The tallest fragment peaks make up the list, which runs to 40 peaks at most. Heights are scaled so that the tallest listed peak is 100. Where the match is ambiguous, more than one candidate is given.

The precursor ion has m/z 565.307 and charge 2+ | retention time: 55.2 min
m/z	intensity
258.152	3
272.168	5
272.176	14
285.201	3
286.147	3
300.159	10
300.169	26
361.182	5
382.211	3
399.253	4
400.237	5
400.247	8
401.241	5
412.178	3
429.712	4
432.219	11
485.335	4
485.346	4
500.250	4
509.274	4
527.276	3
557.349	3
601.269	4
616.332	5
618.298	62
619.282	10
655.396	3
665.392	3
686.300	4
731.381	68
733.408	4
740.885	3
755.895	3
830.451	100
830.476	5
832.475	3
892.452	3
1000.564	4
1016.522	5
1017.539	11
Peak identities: 272.176 = a2, 300.169 = b2, 361.182 = y3, 432.219 = y4, 500.250 = y8-NH3^2, 601.269 = y5-NH3, 618.298 = y5, 731.381 = y6, 830.451 = y7, 1016.522 = y8
Proposed peptide: IWVLWAEGR (0.99)
Elemental formula: C55H80N14O12 | Monoisotopic mass: 1128.6080 Da | Intensity explained: 68% | Bonds covered: 6 of 8 | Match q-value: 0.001 | Source protein: Phosphoenolpyruvate carboxykinase [GTP] (pckG, A0ABY6HWC6) | Neutral mass: 1128.599 Da | Order taken from the database: E7-R9

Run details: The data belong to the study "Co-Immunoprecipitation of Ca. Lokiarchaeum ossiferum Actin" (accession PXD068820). Sample species: Candidatus Lokiarchaeum ossiferum. Sample conditions: material: formaldehyde-crosslinked cell lysate; treatment: anti-Lokiactin antibody pull-down; extract: immunoprecipitation, on-bead digest. The digestion used trypsin. Instrument for these spectra: timsTOF HT.